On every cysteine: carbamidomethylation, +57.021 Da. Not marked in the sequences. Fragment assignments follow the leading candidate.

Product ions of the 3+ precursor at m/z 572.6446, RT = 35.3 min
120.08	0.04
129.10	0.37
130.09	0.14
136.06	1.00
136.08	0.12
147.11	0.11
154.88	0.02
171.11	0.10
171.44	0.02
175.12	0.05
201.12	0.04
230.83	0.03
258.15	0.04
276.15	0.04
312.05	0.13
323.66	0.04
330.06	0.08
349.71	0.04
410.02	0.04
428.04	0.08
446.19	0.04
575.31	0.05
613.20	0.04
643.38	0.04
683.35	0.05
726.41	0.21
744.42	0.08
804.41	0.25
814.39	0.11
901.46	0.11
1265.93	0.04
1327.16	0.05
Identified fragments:
m/z 147.11: y1 +K
m/z 276.15: y2 +E
m/z 575.31: y5 +GEL
m/z 804.41: y7 +TQ
m/z 901.46: y8 +P
m/z 643.38: b7
m/z 744.42: b8 +T
m/z 129.10: y1-H2O
m/z 130.09: y1-NH3
m/z 258.15: y2-H2O
m/z 726.41: b8-H2O
Candidates, best first:
1) KIGSISGTAPTQGELEK (90%)
Modified residues: none
Formula: C73H126N20O27
Theoretical neutral mass: 1714.9101 Da
Mass error: +1.1 ppm
Cleavages seen: 7 of 16
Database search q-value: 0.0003
Stretches of unproven order: K1-G7, T11-Q12, G13-L15

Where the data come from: The proteins underwent trypsin digestion.